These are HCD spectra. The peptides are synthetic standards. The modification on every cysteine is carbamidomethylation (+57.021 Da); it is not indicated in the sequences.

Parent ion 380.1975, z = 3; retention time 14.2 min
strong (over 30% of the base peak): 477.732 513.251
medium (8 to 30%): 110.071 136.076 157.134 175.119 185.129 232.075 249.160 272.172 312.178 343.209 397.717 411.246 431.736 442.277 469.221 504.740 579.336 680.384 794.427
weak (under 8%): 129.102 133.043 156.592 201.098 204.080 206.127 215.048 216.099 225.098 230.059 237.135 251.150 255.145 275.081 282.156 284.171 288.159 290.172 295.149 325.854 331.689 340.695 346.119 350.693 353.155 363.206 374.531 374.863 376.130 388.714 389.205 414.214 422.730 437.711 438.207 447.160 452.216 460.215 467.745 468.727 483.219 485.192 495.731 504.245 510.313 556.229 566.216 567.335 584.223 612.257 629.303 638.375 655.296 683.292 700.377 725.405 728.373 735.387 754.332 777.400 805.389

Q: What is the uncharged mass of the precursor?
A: It comes to 1137.571 Da, via (m/z − 1.00728) × 3.

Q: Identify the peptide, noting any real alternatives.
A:
- IACNTHVAPR: 99%

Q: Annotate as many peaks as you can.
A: {"y1 +R": 175.12, "y2 +P": 272.17, "y3 +A": 343.21, "y4 +V": 442.28, "y5 +H": 579.34, "y5++": 290.17, "y6 +T": 680.38, "y6++": 340.70, "y7 +N": 794.43, "y7++": 397.72, "y8++ +C": 477.73, "y9++ +A": 513.25, "b2 +IA": 185.13, "y2-NH3": 255.15, "y6-H2O++": 331.69, "y7-NH3": 777.40, "y7-H2O++": 388.71, "y7-NH3++": 389.21, "y8-H2O++": 468.73, "y8-NH3++": 469.22, "y9-H2O++": 504.25, "y9-NH3++": 504.74, "a2": 157.13, "int. AC-CO": 204.08, "int. NT": 216.10, "int. AC": 232.08, "int. HV": 237.14, "int. CN": 275.08, "int. ACN": 346.12, "int. NTH": 353.16, "int. CNT": 376.13, "imm H": 110.07, "imm C(cam)": 133.04}
Apparently also in the isolation window: YIHSAGVVHR (3+, m/z 380.21): y2 312.18, y3 411.25, b3 414.21, y4 510.31, y5 567.34, b6 629.30, y6 638.38, y7 725.41, b7 728.37